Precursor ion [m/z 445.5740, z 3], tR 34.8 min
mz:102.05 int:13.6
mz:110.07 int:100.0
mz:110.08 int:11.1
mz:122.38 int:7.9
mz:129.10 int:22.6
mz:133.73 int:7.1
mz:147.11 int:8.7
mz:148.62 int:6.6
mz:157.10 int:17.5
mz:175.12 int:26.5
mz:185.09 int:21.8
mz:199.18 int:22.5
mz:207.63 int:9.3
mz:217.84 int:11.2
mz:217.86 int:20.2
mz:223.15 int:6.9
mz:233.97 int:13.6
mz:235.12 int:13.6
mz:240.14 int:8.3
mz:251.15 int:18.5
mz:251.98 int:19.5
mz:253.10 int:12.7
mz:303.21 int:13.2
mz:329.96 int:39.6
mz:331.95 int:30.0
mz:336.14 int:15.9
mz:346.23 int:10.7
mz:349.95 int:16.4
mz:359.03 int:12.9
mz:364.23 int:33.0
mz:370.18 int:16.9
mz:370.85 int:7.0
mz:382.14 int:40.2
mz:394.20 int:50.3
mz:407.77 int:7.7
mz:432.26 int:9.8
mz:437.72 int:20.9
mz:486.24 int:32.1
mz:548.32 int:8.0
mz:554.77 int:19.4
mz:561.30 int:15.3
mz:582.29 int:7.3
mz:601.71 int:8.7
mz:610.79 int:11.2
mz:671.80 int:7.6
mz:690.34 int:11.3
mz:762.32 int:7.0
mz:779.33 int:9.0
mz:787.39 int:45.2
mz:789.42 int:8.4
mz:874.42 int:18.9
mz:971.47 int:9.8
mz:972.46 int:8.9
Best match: LLHPSPEEEKR
Confidence in the match: 99%
Elemental formula: C58H95N17O19 | Calculated monoisotopic mass: 1333.6990 Da | Explained intensity: 60% | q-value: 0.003 | Taxon: Mus musculus | Measured neutral mass: 1333.700 Da | Specificity: one end was not made by the enzyme | Order not shown by the fragments: none
Ion assignments:
- immonium E, 102.05
- immonium H, 110.07
- internal PS-CO, 157.10
- y1, 175.12
- internal PS, 185.09
- a2, 199.18
- y3-H2O 2+, 207.63
- internal LH-CO, 223.15
- internal HP, 235.12
- internal LH, 251.15
- y2, 303.21
- b3-H2O, 346.23
- b3, 364.23
- y9 3+, 370.18
- y6 2+, 394.20
- y3, 432.26
- y7 2+, 437.72
- y8 2+, 486.24
- b5, 548.32
- y9 2+, 554.77
- y4, 561.30
- y5, 690.34
- y6, 787.39
- y7, 874.42
- y8, 971.47
- y8 isotope, 972.46

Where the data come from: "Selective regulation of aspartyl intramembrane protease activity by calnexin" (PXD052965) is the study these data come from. Sample organism: Mus musculus. Sample details: material: testis; treatment: immunoprecipitation with anti-SPPL2c beads; extract: 0.5% DDM lysate, on-bead tryptic digest. Digestion of the proteins employed trypsin. The instrument was Q Exactive HF.